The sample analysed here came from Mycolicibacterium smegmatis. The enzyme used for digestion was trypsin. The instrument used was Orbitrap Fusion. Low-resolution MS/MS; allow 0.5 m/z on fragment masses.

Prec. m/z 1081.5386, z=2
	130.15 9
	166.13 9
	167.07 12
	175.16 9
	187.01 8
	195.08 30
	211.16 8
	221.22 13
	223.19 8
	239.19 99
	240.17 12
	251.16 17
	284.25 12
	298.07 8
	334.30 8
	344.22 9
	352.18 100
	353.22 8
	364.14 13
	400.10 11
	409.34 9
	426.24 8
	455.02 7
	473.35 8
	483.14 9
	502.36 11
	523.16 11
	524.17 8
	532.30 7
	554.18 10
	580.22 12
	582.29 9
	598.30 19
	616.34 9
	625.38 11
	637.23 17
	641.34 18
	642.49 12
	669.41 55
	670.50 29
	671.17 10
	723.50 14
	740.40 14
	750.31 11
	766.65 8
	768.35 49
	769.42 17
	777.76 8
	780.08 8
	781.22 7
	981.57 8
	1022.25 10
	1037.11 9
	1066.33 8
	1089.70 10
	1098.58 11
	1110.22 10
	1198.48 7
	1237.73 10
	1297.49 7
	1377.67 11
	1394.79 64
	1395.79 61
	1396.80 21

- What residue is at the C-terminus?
  It is arginine (R).

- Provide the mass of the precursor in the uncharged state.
  Applying (m/z − 1.00728) × 2 yields 2161.063 Da.

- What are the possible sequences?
  THLMDAVPVTLGQEFGGYAR 0.99

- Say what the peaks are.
  175.16  y1
211.16  a2
221.22  b2-H2O
239.19  b2
334.30  b3-H2O
352.18  b3
353.22  b3 isotope
409.34  y3
580.22  b5-H2O
598.30  b5
641.34  a6
669.41  b6
740.40  a7
768.35  b7
769.42  b7 isotope
1022.25  y19-H2O(2+)
1394.79  y13
1395.79  y13 isotope